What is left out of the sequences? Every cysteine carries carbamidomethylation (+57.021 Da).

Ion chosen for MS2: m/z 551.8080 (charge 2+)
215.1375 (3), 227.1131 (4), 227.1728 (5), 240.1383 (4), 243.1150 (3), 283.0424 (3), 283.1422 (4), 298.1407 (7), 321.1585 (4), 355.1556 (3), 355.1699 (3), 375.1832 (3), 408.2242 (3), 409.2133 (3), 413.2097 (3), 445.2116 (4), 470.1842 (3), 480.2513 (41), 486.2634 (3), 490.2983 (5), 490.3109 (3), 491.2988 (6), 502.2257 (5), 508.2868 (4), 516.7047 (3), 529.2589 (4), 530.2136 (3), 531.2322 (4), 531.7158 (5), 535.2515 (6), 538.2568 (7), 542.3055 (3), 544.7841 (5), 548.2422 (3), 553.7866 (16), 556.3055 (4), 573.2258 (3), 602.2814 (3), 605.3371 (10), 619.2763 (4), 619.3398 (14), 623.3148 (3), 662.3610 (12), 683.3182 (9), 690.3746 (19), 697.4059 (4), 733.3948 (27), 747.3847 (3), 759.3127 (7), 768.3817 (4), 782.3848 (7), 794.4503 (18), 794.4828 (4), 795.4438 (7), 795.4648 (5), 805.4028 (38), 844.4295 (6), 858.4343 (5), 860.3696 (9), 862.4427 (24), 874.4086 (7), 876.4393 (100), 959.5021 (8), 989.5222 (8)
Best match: LIADAETLTR
Estimated confidence: very strong, 99%
Other contenders: -
Error: -1.4 ppm
Explained intensity: 35%
Bond coverage: 6 of 9
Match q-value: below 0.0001
From protein: N-formylglutamate deformylase (CCNA_00780, A0A0H3C4L3)
Position in protein: 288-297
Organism: Caulobacter vibrioides
Measured neutral mass: 1101.601 Da
Ion assignments:
490.2983	y4
619.3398	y5
690.3746	y6
805.4028	y7
876.4393	y8
989.5222	y9
227.1728	b2
858.4343	y8-H2O
486.2634	y9-H2O++

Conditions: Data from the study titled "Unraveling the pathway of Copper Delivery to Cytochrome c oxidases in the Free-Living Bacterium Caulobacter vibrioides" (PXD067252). In terms of species, the sample is from Caulobacter vibrioides NA1000. Sample details: strain: NA1000; material: whole cells. The digesting enzyme was trypsin. What were the spectra measured on? timsTOF Pro.